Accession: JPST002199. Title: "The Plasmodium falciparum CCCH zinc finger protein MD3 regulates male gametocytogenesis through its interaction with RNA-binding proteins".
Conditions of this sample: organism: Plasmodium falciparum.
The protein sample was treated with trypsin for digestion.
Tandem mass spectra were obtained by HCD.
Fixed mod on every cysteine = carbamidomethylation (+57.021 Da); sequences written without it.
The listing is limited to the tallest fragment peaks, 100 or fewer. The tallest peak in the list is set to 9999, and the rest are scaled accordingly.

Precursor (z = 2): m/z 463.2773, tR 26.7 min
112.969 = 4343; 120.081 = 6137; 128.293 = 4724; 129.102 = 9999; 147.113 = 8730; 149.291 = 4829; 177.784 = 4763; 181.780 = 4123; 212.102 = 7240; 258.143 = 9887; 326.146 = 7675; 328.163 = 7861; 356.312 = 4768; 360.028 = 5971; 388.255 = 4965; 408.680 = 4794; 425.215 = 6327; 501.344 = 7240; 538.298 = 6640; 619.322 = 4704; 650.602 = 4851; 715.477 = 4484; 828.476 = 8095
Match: PNNVIIQK - 99%
Modified residues: none
Formula: C41H72N12O12
Share of listed intensity explained: 53%
Precursor neutral mass: 924.540 Da
Order not fixed by the main ion series: P1-N2, I6-Q7
Interpreted peaks:
mz,ion
129.10,y1-H2O
147.11,y1
212.10,b2
258.14,y2-NH3
326.15,b3
328.16,int NNV
388.26,y3
425.22,b4
501.34,y4
538.30,b5